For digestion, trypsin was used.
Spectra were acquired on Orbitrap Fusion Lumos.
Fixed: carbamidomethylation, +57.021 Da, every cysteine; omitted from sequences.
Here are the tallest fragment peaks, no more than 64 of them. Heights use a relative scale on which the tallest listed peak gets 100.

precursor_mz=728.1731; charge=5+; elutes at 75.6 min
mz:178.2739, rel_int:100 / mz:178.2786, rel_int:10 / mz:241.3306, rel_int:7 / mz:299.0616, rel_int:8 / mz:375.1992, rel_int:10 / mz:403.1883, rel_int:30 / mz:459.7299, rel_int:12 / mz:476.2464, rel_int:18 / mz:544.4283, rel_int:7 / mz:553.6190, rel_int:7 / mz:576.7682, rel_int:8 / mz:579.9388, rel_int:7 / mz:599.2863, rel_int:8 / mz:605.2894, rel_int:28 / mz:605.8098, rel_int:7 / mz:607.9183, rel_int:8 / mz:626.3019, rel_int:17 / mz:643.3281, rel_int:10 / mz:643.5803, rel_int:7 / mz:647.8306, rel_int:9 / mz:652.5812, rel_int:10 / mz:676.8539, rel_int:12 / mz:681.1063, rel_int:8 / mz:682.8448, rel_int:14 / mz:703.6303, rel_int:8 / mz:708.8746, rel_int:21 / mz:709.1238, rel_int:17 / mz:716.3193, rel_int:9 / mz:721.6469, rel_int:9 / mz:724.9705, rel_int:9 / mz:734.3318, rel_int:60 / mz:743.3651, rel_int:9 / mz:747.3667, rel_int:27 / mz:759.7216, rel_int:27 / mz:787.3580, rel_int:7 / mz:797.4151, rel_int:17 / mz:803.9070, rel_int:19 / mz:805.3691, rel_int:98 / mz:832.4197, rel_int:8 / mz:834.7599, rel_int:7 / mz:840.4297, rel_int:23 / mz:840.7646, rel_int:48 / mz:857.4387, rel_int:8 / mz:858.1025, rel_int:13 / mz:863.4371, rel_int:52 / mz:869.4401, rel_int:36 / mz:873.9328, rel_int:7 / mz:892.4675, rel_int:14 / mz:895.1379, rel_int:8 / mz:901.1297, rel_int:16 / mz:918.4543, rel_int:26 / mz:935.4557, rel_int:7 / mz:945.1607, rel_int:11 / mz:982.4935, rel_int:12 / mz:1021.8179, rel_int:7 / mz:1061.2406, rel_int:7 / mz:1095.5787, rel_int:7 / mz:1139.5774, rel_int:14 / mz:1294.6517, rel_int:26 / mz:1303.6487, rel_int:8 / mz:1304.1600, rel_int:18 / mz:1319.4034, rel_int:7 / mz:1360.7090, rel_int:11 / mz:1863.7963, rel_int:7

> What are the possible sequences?
* ESVEKQHENAVLELGTVQREIESLIAEETNNK: confident, 99%

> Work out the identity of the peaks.
y3 (375.1992); y7²⁺ (403.1883); y8²⁺ (459.7299); y4 (476.2464); b10²⁺ (576.7682); y5 (605.2894); b11²⁺ (626.3019); b12²⁺ (682.8448); y6-H2O (716.3193); y6 (734.3318); b13²⁺ (747.3667); b20³⁺ (759.7216); y7-H2O (787.3580); b21³⁺ (797.4151); b14²⁺ (803.9070); y7 (805.3691); b15²⁺ (832.4197); b22³⁺ (840.4297); b22³⁺+i (840.7646); b23³⁺ (869.4401); b16-H2O²⁺ (873.9328); y8 (918.4543); b23-H2O²⁺ (1294.6517); b23²⁺ (1303.6487); b23²⁺+i (1304.1600)

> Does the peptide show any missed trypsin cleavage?
Missed after K5 and R19; count 2.

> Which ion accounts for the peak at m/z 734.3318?
The identity of the m/z 734.3318 peak is y6: the last 6 residues (EETNNK), charge 1+.

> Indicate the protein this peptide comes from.
Structural maintenance of chromosomes protein 3 (SMC3, P47037), residues 878 to 909.